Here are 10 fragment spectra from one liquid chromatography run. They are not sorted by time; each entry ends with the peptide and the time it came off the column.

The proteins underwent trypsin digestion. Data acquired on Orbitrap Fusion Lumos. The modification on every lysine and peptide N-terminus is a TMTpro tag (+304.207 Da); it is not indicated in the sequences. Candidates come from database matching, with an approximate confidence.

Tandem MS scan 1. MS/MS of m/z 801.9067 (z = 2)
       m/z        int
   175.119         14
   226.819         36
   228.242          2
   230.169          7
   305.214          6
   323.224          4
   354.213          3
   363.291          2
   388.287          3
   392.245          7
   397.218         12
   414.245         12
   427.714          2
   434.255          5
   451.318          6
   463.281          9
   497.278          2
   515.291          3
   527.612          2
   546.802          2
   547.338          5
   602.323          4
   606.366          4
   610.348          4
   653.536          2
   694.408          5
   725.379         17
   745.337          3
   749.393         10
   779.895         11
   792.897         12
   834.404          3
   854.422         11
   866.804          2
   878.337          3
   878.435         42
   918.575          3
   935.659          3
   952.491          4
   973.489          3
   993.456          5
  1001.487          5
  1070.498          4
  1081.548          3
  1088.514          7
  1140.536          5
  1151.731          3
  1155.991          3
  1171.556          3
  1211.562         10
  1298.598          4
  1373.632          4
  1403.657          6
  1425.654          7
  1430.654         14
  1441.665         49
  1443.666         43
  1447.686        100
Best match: SAFDEFSTPAAR
Confidence: high
Peak annotations:
ion	m/z
y1	175.119
y4	414.245
y5	515.291
y6	602.323
y7	749.393
y8	878.435
y9	993.456
y10	1140.536
y11	1211.562
b1	392.245
b2	463.281
b3	610.348
b4	725.379
b5	854.422
b6	1001.487
b7	1088.514
y4-NH3	397.218
y5-H2O	497.278
b7-H2O	1070.498
b8-H2O	1171.556
a6	973.489
precursor-H2O++	792.897
tag ion	305.214
Retention time: 62.4 min

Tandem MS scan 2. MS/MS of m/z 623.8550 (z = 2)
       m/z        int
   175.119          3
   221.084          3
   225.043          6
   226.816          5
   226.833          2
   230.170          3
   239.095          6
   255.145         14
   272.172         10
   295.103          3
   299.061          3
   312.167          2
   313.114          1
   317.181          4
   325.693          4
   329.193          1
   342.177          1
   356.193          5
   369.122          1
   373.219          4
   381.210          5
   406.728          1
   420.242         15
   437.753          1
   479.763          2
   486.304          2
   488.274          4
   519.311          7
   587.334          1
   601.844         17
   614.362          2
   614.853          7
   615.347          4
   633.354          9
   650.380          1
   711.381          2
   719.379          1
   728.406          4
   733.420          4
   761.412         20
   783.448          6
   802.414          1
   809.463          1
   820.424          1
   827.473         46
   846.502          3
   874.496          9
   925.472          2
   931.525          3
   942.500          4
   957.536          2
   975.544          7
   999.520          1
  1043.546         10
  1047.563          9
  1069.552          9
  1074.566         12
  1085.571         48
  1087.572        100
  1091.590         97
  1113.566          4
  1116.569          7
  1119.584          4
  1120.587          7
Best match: DVNQLTPR
Confidence: high
Peak annotations:
ion	m/z
y1	175.119
y2	272.172
y3	373.219
y4	486.304
y5	614.362
y6	728.406
y7	827.473
b1	420.242
b2	519.311
b3	633.354
b4	761.412
b5	874.496
b6	975.544
y2-NH3	255.145
y3-NH3	356.193
y6-NH3	711.381
y7-H2O	809.463
b6-H2O	957.536
a4	733.420
a5	846.502
precursor-H2O++	614.853
precursor-NH3++	615.347
internal VNQ	342.177
Retention time: 44.6 min

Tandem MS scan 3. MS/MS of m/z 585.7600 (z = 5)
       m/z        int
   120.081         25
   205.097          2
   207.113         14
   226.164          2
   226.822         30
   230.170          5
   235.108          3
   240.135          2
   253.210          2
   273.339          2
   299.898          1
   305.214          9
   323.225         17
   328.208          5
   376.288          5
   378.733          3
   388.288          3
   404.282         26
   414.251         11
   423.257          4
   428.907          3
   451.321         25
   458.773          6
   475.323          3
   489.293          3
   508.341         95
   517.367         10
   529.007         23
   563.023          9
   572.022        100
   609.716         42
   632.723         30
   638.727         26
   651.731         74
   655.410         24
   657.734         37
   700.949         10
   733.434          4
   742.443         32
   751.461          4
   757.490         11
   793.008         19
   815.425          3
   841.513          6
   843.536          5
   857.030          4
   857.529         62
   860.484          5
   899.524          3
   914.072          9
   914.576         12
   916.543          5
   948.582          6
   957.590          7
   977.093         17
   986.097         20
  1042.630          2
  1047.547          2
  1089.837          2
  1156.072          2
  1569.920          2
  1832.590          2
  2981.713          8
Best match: RPKEPAILAEISGIVSFGK
Confidence: high
Peak annotations:
ion	m/z
y1	451.321
y1++	226.164
y2	508.341
y3	655.410
y3++	328.208
y4	742.443
y5	841.513
b7++	700.949
b8++	757.490
b9++	793.008
b9+++	529.007
b10++	857.529
b10+++	572.022
b11++	914.072
b11+++	609.716
b12++	957.590
b12+++	638.727
b13++	986.097
b13+++	657.734
b12-H2O++	948.582
b13-H2O++	977.093
internal FG	205.097
internal SF-CO	207.113
internal SF	235.108
imm F	120.081
tag ion	305.214
b11++ 13C	914.576
Retention time: 89.5 min

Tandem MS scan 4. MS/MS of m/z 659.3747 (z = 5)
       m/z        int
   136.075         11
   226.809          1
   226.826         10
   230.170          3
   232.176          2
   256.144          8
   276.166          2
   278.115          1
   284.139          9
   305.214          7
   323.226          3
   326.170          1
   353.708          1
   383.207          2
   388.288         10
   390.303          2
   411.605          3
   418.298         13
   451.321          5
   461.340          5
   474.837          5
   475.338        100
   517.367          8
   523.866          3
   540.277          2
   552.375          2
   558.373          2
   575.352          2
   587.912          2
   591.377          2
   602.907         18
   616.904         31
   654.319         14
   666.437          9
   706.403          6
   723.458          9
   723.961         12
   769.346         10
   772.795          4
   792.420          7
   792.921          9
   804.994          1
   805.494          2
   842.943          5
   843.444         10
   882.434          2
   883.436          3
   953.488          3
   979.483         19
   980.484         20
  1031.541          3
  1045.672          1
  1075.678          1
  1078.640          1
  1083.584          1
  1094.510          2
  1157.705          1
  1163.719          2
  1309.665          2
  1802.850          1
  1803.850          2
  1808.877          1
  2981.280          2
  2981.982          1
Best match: LVKPWVGGYTGKDPLDNTYTR
Confidence: high
Peak annotations:
ion	m/z
y2	276.166
y4	540.277
y5	654.319
y6	769.346
y7	882.434
y8	979.483
y9	1094.510
y11++	792.420
y12++	842.943
b1	418.298
b2	517.367
b3++	475.338
b4++	523.866
b5++	616.904
b6++	666.437
b8++	723.458
b9++	804.994
a1	390.303
internal PW-CO	256.144
internal GGY	278.115
internal PW	284.139
internal DPL	326.170
internal PWV	383.207
internal TGK	591.377
internal TGKD	706.403
imm Y	136.075
tag ion	305.214
b8++ 13C	723.961
y11++ 13C	792.921
b9++ 13C	805.494
y12++ 13C	843.444
y7 13C	883.436
y8 13C	980.484
Retention time: 76.3 min

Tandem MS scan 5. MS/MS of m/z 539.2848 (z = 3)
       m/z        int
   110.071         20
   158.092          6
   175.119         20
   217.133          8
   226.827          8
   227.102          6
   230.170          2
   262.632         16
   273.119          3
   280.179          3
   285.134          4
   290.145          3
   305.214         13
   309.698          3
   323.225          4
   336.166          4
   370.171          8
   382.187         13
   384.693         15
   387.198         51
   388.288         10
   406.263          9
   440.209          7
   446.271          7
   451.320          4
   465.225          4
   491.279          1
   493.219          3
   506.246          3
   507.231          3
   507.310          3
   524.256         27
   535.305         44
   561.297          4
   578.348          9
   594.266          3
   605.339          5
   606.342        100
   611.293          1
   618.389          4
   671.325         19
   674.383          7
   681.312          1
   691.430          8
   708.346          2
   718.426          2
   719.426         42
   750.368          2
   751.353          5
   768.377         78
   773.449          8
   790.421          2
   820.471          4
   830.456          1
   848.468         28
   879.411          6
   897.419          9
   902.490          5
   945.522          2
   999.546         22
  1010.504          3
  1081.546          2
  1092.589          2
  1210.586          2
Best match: TEALEPFHPDR
Confidence: high
Peak annotations:
ion	m/z
y1	175.119
y2	290.145
y3	387.198
y4	524.256
y4++	262.632
y5	671.325
y5++	336.166
y6	768.377
y6++	384.693
y7	897.419
y8	1010.504
y9	1081.546
y10	1210.586
b1	406.263
b2	535.305
b3	606.342
b4	719.426
b5	848.468
b6	945.522
b7	1092.589
y1-NH3	158.092
y2-NH3	273.119
y3-NH3	370.171
y4-H2O	506.246
y4-NH3	507.231
y6-H2O	750.368
y6-NH3	751.353
y7-H2O	879.411
y7-H2O++	440.209
b5-H2O	830.456
a2	507.310
a3	578.348
a4	691.430
a5	820.471
internal EP	227.102
internal FH	285.134
internal PFH	382.187
internal PFHPD	594.266
imm H	110.071
tag ion	305.214
Retention time: 54.3 min

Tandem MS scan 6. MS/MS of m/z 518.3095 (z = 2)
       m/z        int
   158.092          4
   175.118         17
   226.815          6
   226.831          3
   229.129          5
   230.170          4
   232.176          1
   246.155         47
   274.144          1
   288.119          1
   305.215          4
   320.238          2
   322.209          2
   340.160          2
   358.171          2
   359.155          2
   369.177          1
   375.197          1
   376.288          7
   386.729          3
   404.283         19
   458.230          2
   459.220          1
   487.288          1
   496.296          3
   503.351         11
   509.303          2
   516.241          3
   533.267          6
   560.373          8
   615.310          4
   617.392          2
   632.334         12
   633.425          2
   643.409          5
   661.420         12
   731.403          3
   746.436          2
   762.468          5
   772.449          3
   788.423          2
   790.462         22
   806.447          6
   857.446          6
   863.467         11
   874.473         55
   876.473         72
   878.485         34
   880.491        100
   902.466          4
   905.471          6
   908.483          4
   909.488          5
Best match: VVGTEAR
Confidence: high
Peak annotations:
ion	m/z
y1	175.118
y2	246.155
y3	375.197
y5	533.267
y6	632.334
b1	404.283
b2	503.351
b3	560.373
b4	661.420
b5	790.462
y1-NH3	158.092
y2-NH3	229.129
y3-NH3	358.171
y4-H2O	458.230
y4-NH3	459.220
y5-NH3	516.241
y6-NH3	615.310
b4-H2O	643.409
b5-H2O	772.449
a1	376.288
a4	633.425
a5	762.468
precursor-H2O++	509.303
internal GTE	288.119
internal GTEA	359.155
tag ion	305.215
Retention time: 35.5 min

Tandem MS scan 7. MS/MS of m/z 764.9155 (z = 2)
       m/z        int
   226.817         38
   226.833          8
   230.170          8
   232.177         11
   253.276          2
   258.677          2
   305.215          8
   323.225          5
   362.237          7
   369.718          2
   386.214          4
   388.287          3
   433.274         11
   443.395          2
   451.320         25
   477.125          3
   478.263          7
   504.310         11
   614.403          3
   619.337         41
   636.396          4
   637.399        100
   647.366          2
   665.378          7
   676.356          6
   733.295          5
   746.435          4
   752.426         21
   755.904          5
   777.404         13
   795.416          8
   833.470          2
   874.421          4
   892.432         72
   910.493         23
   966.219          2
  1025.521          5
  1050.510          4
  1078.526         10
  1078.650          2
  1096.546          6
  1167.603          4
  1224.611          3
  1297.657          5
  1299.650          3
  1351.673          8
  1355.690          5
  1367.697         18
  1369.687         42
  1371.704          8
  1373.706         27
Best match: GAADGTDWK
Confidence: high
Peak annotations:
ion	m/z
y1	451.320
y2	637.399
y3	752.426
y5	910.493
y6	1025.521
y8	1167.603
b1	362.237
b2	433.274
b3	504.310
b4	619.337
b5	676.356
b6	777.404
b7	892.432
b7-H2O	874.421
precursor-H2O++	755.904
tag ion	305.215
Retention time: 50.6 min

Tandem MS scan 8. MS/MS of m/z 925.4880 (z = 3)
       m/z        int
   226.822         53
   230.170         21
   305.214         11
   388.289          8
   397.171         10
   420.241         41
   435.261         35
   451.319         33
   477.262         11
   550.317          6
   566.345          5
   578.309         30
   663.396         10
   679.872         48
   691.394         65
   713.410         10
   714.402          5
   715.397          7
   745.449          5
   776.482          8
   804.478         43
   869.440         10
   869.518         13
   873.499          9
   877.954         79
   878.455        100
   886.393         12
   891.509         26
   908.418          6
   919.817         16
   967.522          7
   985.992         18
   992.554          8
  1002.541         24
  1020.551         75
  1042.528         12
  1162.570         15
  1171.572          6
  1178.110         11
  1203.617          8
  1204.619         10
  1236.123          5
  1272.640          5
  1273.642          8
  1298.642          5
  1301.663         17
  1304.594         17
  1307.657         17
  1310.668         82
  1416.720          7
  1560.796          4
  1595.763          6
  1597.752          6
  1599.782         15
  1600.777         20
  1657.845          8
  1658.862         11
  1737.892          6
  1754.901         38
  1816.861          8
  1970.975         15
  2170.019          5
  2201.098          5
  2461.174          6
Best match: DGTLISEPPSDFQVDRFDK
Confidence: high
Peak annotations:
ion	m/z
y1	451.319
y2	566.345
y3	713.410
y4	869.518
y4++	435.261
y8++	679.872
y10	1560.796
y11	1657.845
y12	1754.901
y12++	877.954
y14	1970.975
y14++	985.992
y15++	1042.528
y18++	1178.110
b1	420.241
b2	477.262
b3	578.309
b4	691.394
b5	804.478
b6	891.509
b7	1020.551
b11	1416.720
b18++	1162.570
y5-NH3	967.522
y12-NH3++	869.440
b6-H2O	873.499
b7-H2O	1002.541
a3	550.317
a4	663.396
a5	776.482
a7	992.554
precursor-NH3+++	919.817
internal PPSD	397.171
tag ion	305.214
y12++ 13C	878.455
y11 13C	1658.862
Retention time: 73.5 min

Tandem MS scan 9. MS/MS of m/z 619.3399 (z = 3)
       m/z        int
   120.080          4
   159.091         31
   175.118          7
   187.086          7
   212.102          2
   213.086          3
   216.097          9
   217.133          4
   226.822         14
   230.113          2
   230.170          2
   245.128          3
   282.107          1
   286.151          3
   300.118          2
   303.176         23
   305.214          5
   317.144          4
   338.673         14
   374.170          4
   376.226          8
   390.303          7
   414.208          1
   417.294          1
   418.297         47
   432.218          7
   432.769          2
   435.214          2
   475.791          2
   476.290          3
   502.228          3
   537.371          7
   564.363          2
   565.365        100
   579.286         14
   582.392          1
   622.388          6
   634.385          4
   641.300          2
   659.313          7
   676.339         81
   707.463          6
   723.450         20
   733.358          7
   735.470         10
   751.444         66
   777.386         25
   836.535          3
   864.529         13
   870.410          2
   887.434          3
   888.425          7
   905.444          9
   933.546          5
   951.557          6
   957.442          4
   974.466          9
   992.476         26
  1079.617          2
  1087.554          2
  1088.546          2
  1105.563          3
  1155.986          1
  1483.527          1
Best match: LFWLSQTPFEQR
Confidence: high
Peak annotations:
ion	m/z
y1	175.118
y2	303.176
y3	432.218
y4	579.286
y5	676.339
y5++	338.673
y6	777.386
y7	905.444
y8	992.476
y9	1105.563
b1	418.297
b2	565.365
b3	751.444
b4	864.529
b5	951.557
b6	1079.617
y2-NH3	286.151
y3-H2O	414.208
y5-NH3	659.313
y7-H2O	887.434
y7-NH3	888.425
y8-H2O	974.466
y9-H2O	1087.554
b5-H2O	933.546
a1	390.303
a2	537.371
a3	723.450
a4	836.535
internal QT-H2O	212.102
internal SQ	216.097
internal PF-CO	217.133
internal QT	230.113
internal PF	245.128
internal SQT	317.144
internal PFE	374.170
internal PFEQ	502.228
imm F	120.080
imm W	159.091
tag ion	305.214
Retention time: 89.8 min

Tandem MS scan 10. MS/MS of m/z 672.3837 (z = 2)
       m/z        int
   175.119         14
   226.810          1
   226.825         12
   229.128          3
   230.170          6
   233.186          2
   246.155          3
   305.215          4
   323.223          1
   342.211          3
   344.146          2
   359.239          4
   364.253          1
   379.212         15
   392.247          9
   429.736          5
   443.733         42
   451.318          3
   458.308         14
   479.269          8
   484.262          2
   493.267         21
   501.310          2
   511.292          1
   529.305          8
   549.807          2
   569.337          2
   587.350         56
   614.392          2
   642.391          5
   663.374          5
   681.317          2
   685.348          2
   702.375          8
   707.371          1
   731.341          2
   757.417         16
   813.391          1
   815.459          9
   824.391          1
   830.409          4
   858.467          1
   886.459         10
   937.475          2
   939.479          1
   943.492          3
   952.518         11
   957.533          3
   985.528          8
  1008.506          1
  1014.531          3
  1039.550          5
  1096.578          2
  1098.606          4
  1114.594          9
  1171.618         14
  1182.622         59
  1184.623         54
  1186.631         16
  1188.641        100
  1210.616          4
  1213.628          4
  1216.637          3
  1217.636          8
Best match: SHLDEVIAR
Confidence: high
Peak annotations:
ion	m/z
y1	175.119
y2	246.155
y3	359.239
y4	458.308
y5	587.350
y6	702.375
y7	815.459
y8	952.518
b1	392.247
b2	529.305
b3	642.391
b4	757.417
b4++	379.212
b5	886.459
b5++	443.733
b6	985.528
b6++	493.267
b7	1098.606
b7++	549.807
y2-NH3	229.128
y3-NH3	342.211
y5-H2O	569.337
y6-NH3	685.348
b2-H2O	511.292
b6-H2O++	484.262
a1	364.253
a2	501.310
a3	614.392
a5	858.467
a6	957.533
precursor-H2O++	663.374
internal DEV	344.146
tag ion	305.215
Retention time: 45.2 min